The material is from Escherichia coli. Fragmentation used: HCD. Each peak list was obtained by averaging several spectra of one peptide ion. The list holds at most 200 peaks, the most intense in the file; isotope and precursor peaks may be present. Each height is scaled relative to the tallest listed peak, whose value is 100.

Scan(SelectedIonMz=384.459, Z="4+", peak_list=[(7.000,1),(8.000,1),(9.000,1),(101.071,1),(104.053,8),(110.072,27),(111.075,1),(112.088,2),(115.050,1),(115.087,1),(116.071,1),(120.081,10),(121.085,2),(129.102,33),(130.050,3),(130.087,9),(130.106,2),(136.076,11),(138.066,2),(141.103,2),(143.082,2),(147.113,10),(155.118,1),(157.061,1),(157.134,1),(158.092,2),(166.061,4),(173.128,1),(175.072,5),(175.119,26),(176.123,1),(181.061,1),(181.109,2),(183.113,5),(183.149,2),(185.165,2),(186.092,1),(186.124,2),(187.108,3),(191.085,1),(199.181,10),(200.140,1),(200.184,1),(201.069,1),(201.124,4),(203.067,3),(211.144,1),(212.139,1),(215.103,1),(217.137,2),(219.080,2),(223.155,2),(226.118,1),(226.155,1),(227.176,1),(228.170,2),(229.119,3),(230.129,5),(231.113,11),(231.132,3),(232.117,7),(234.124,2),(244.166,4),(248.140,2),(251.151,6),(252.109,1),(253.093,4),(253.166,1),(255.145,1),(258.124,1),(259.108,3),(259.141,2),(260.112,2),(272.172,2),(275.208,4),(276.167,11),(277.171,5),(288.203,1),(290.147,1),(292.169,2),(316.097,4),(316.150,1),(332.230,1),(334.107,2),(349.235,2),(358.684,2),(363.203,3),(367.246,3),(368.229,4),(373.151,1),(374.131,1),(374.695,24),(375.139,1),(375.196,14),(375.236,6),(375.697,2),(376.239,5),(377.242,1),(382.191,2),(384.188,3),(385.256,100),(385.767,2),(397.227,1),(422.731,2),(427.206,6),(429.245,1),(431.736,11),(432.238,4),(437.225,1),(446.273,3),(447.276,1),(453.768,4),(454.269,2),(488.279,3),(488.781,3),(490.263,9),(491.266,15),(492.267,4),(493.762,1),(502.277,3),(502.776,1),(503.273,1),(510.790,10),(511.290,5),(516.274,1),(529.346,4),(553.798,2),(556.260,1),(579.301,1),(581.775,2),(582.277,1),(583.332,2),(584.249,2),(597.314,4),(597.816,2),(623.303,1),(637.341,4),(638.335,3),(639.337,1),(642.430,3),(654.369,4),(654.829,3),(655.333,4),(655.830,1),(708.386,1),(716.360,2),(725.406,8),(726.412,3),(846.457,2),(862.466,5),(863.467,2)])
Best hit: IIDSMIHAAHNGKK
Posterior probability: 99%
Modified residues: none
Elemental formula: C66H111N21O19S
Calculated monoisotopic mass: 1533.8086 Da
Bond coverage: 12 of 13
From protein: Polyphosphate kinase (ppk, P0A7B1)
Species: Escherichia coli
Ions assigned: 147.11 y(1), 275.21 y(2), 332.23 y(3), 446.27 y(4), 583.33 y(5), 292.17 y(5)^2, 654.37 y(6), 725.41 y(7), 363.20 y(7)^2, 862.47 y(8), 431.74 y(8)^2, 488.28 y(9)^2, 553.80 y(10)^2, 597.31 y(11)^2, 654.83 y(12)^2, 227.18 b(2), 129.10 y(1)-H2O, 130.09 y(1)-NH3, 637.34 y(6)-NH3, 708.39 y(7)-NH3, 199.18 a(2), 316.10 int. DSM-H2O, 316.15 int. IDS, 334.11 int. DSM, 382.19 int. MIH, 437.23 int. HNGK, 104.05 imm(M), 110.07 imm(H), 111.08 imm(H)+i, 130.11 y(1)-H2O+i, 200.18 a(2)+i, 432.24 y(8)^2+i, 447.28 y(4)+i, 488.78 y(9)^2+i, 597.82 y(11)^2+i, 655.33 y(12)^2+i, 655.83 y(12)^2+2i, 726.41 y(7)+i, 863.47 y(8)+i